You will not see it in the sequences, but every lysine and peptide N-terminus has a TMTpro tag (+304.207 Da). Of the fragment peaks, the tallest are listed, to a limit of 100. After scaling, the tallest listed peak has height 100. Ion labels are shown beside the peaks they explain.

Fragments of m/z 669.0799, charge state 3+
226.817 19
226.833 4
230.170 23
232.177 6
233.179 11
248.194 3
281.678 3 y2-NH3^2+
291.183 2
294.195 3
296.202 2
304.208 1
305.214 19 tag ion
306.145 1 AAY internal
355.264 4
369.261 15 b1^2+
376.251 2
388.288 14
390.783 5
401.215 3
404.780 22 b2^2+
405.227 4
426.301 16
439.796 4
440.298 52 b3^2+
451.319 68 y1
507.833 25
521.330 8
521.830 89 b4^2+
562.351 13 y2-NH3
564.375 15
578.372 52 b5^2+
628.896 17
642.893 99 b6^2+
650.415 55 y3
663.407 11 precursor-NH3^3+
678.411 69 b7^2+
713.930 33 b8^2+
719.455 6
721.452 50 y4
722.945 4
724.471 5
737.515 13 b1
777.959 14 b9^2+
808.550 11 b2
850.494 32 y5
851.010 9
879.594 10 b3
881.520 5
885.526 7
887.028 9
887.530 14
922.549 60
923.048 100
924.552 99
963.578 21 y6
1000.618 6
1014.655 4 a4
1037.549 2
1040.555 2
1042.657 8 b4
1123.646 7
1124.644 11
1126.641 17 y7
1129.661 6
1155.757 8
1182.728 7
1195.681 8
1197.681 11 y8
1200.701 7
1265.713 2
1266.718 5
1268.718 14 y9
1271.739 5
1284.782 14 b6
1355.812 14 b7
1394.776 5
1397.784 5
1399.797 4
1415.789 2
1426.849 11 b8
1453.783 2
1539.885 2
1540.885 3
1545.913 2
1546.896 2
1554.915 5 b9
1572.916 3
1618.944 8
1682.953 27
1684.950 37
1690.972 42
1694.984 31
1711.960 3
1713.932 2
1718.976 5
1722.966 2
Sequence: KAAYLEAAQK [99%]
Chemical formula: C73[13C]21H156N16[15N]6O24
Explained intensity: 52%
Species: Bdellovibrio bacteriovorus
Measured neutral mass: 2004.218 Da
Order taken from the database: none

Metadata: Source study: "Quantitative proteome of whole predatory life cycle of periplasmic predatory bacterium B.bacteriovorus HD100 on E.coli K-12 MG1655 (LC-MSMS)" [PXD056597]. Organism of origin: Bdellovibrio bacteriovorus HD100. Cell pellets boiled in SDS/DTT, SP3 cleanup, trypsin digestion, TMTpro 18-plex labelling with pooled reference, high-pH reversed-phase prefractionation into 9 pools, nano-LC C18 DDA on Orbitrap with HCD. Experimental condition: strain: HD100 and K-12 MG1655; material: cell pellet; genotype: wild type; medium: Ca/HEPES buffer. Digestion was done with trypsin. Instrument | Orbitrap Fusion Lumos.